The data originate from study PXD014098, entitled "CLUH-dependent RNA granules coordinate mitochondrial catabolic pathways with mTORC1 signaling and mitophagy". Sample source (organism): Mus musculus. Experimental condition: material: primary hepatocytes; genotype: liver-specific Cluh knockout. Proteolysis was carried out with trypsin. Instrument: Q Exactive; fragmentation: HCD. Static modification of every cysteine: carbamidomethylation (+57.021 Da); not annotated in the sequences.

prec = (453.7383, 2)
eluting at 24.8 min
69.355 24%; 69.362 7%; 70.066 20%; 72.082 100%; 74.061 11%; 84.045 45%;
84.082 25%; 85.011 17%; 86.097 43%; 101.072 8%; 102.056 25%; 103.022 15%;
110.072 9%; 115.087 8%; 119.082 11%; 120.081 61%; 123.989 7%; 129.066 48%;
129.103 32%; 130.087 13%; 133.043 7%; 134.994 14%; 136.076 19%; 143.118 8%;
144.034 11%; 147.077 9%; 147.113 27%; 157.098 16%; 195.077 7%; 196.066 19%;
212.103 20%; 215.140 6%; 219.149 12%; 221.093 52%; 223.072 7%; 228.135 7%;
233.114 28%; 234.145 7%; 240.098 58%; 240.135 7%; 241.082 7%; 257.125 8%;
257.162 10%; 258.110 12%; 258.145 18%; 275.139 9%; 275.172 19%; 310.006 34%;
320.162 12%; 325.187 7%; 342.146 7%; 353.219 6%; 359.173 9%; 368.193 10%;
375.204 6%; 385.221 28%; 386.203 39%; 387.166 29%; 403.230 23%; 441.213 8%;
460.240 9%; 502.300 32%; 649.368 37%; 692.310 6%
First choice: EQFVQQK
P(correct): 99%
Modifications: none; Calculated mass: 905.4607 Da; Backbone bonds with an ion: 5 of 6; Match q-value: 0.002; Protein match: Golgin subfamily A member 3 (Golga3, P55937); Species: Mus musculus
Fragment matches: y1 = 147.113; y2 = 275.172; y3 = 403.230; y4 = 502.300; y5 = 649.368; y5 2+ = 325.187; b2 = 258.110; y1-H2O = 129.103; y1-NH3 = 130.087; y2-H2O = 257.162; y2-NH3 = 258.145; y3-H2O = 385.221; y3-NH3 = 386.203; b2-H2O = 240.098; b2-NH3 = 241.082; b3-H2O = 387.166; a1 = 102.056; internal VQ = 228.135; internal QQ = 257.125; internal QFV = 375.204; imm. V = 72.082; imm. E-H2O = 84.045; imm. K-NH3 = 84.082; imm. Q = 101.072; imm. F = 120.081